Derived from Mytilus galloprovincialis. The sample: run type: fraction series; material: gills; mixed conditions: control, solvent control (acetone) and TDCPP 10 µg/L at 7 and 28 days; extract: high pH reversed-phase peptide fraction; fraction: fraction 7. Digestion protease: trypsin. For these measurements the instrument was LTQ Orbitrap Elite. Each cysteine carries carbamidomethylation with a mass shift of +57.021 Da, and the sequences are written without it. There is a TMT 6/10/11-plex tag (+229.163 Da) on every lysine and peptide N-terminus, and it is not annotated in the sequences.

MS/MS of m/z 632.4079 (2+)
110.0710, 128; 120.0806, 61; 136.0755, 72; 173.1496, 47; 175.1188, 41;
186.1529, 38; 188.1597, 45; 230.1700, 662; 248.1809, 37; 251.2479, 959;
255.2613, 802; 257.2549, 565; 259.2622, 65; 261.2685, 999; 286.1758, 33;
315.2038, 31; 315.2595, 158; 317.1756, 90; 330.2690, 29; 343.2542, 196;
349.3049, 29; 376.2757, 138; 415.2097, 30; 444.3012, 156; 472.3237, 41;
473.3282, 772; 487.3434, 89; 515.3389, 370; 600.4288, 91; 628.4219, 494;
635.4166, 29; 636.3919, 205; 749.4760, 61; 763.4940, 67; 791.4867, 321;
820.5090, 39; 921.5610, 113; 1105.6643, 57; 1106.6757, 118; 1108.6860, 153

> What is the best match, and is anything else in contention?
LTALYPK (near certain)

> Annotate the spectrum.
136.0755 is Imm-Y, 230.1700 is cleaved tag, 286.1758 is internal-TAL, 315.2595 is a1, 343.2542 is b1, 376.2757 is y1, 444.3012 is b2, 473.3282 is y2, 487.3434 is a3, 515.3389 is b3, 600.4288 is a4, 628.4219 is b4, 636.3919 is y3, 749.4760 is y4, 763.4940 is a5, 791.4867 is b5, 820.5090 is y5, 921.5610 is y6

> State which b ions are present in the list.
b1, b2, b3, b4 and b5.

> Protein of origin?
phenylalanine 4-monooxygenase (MGAL_10B034355, A0A8B6G0G5), residues 166 to 172.

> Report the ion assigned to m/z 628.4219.
The peak at m/z 628.4219 belongs to b4, i.e. the first 4 residues (LTAL), charge 1+.

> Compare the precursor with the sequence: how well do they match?
A theoretical m/z of 632.4075 puts the error at +0.7 ppm.